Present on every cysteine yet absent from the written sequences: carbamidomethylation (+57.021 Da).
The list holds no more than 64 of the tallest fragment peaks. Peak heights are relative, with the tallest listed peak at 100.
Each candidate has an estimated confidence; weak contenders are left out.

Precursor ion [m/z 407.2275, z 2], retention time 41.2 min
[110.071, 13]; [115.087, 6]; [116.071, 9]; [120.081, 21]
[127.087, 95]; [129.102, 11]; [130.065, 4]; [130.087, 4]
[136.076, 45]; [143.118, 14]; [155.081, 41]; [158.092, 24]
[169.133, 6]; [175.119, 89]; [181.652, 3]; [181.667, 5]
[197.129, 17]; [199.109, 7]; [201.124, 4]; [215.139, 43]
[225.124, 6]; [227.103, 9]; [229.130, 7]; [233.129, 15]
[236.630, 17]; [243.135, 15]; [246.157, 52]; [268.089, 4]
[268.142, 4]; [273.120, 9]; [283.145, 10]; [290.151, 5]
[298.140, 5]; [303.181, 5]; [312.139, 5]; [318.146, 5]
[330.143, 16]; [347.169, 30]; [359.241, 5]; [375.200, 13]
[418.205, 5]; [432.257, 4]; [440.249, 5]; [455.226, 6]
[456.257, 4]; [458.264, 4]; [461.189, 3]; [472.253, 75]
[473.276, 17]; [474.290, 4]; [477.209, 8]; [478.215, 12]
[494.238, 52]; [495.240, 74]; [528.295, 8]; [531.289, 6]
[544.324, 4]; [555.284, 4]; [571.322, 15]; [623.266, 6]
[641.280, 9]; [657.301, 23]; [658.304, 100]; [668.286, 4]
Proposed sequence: ELVPEAR (secure)
Monoisotopic mass: 812.4392 Da; Share of listed intensity explained: 32%; Backbone bonds with an ion: 5 of 6
Fragment ions: y1-NH3 158.092, y1 175.119, a2 215.139, b2-H2O 225.124, y2-NH3 229.130, y4++ 236.630, b2 243.135, y2 246.157, internal-PEA 298.140, y3 375.200, y4-NH3 455.226, y4 472.253, y5 571.322
Looks chimeric with: GPYFGDR, 2+, precursor 406.19. Ions: b2 155.081, b3 318.146, y3 347.169, y4 494.238, y5 657.301

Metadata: Species sampled: Mycobacterium tuberculosis H37Rv. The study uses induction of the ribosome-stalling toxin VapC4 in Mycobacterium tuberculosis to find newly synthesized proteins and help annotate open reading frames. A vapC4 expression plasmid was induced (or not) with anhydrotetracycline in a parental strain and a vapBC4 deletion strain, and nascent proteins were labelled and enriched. Digestion of the proteins employed trypsin. Instrument | Orbitrap Eclipse.